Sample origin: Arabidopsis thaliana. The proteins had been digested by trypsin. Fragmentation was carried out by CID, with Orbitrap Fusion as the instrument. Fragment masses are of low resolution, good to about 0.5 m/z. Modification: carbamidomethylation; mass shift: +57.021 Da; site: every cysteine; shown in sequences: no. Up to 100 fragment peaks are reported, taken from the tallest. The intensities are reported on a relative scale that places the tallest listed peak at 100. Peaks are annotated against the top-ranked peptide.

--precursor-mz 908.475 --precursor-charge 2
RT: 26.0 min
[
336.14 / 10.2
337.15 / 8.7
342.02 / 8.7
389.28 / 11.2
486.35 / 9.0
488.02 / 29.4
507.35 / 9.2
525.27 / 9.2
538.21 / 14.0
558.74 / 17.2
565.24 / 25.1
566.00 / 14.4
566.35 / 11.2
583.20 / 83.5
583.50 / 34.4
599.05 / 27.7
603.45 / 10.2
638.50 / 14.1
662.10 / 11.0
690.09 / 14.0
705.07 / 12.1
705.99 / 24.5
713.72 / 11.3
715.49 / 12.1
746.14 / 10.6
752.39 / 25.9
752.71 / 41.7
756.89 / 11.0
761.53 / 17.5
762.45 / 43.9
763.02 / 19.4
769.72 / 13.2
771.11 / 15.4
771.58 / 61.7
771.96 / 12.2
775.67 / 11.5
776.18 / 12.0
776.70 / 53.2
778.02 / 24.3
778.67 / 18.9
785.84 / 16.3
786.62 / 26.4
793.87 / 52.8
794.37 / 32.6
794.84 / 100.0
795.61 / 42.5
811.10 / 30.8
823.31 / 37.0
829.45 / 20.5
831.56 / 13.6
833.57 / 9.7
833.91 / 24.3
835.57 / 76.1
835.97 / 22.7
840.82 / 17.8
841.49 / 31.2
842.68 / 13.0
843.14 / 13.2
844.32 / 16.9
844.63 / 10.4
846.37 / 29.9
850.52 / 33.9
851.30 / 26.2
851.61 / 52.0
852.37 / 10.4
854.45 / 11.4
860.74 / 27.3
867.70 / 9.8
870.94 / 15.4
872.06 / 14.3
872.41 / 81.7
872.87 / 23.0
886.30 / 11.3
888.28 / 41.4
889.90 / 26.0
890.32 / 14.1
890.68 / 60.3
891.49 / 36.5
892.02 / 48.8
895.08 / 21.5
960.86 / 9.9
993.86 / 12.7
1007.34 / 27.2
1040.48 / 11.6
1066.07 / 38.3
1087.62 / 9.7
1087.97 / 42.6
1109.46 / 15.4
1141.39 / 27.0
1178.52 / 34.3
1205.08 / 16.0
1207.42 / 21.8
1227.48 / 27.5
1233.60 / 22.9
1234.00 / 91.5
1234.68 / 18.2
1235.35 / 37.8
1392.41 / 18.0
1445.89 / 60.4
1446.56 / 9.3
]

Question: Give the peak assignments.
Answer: y5 638.50 | y6 752.71 | y11 1234.00 | y13 1445.89 | y15++ 844.63 | b5 583.50 | b14++ 771.58 | b8-NH3 831.56 | b15++ or y15-H2O++ 835.57

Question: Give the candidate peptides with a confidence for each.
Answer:
1) KNQPDPAPSENLHIQK - 99%